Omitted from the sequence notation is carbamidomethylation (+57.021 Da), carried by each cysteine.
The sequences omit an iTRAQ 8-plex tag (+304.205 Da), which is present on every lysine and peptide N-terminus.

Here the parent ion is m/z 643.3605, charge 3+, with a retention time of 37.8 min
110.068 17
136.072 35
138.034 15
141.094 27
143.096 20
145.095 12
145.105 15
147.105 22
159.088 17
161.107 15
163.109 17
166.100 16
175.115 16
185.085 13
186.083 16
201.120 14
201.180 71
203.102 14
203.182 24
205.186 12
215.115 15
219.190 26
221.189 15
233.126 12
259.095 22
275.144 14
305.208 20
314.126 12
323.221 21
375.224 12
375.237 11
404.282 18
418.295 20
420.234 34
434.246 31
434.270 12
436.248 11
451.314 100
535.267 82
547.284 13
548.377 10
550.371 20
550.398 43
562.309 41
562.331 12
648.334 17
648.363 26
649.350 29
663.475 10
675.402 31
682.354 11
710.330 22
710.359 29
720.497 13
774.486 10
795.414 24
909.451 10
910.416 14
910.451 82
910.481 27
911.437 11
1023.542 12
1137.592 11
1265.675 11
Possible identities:
#1 DDLFN[+0.9840]INAGIVK (confidence 0.98)
Modifications: deamidation on N5 | Formula: C73[13C]14H142N20[15N]2O26 | Calculated monoisotopic mass: 1927.0876 Da | Precursor error: -14.5 ppm | Matched intensity: 31% | Bonds covered: 11 of 11 | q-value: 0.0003 | Precursor neutral mass: 1927.060 Da | Residues the ladder does not order: none
Peak assignments:
420.234,b1+
451.314,y1+
535.267,b2+
550.398,y2+
648.363,b3+
663.475,y3+
720.497,y4+
795.414,b4+
910.451,b5+
1023.542,b6+
1137.592,b7+

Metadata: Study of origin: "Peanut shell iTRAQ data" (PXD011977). Taxon: Arachis hypogaea. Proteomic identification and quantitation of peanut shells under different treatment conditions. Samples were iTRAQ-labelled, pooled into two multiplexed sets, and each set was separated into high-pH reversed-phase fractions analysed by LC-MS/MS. Conditions of this sample: run type: fraction series; material: shell; extract: high-pH reversed-phase peptide fraction; itraq channels: mixed treatment conditions. The proteins were cleaved with trypsin. Acquired on TripleTOF 5600.